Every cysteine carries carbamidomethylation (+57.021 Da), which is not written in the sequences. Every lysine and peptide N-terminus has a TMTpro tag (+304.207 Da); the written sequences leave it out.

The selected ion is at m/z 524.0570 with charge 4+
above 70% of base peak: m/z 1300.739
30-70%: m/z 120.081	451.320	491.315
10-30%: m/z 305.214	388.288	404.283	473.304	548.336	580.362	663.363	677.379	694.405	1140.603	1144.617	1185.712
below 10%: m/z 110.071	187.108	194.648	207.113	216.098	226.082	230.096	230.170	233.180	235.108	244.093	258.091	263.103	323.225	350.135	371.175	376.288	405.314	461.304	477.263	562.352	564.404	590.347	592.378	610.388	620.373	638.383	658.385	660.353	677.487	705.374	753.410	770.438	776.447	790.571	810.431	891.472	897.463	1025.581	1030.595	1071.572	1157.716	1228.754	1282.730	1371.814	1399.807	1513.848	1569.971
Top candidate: VSFDKDVNEK
Probability: 99%
Molecular formula: C75[13C]21H156N16[15N]6O28
Mass error: +0.1 ppm
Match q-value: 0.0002
Neutral mass: 2092.199 Da
Order not fixed by the main ion series: none
Peak annotations: 120.081 = immonium F | 207.113 = int(SF-28) | 216.098 = int(NE-28) | 226.082 = int(NE-18) | 235.108 = int(SF) | 244.093 = int(NE) | 263.103 = int(FD) | 305.214 = cleaved tag | 350.135 = int(SFD) | 376.288 = a1 | 404.283 = b1 | 451.320 = y1 | 473.304 = b2-18 | 491.315 = b2 | 548.336 = int(DK) | 562.352 = y2-18 | 580.362 = y2 | 610.388 = a3 | 620.373 = b3-18 | 638.383 = b3 | 663.363 = int(DKD) | 677.379 = y3-17 | 694.405 = y3 | 753.410 = b4 | 776.447 = y4-17 | 810.431 = int(FDKD) | 891.472 = y5-17 | 1157.716 = a5 | 1185.712 = b5 | 1282.730 = b6-18 | 1300.739 = b6 | 1371.814 = a7 | 1399.807 = b7 | 1513.848 = b8

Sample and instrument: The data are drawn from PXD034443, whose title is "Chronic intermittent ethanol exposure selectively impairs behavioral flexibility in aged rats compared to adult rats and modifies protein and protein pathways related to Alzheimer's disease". The sample was taken from Rattus norvegicus. Recorded for this sample: material: hippocampus; time: young adult (8 weeks old at start); tmt mix: ethanol gavage and water gavage rats; fraction: 7. The digesting enzyme was trypsin. Data acquired on Q Exactive HF.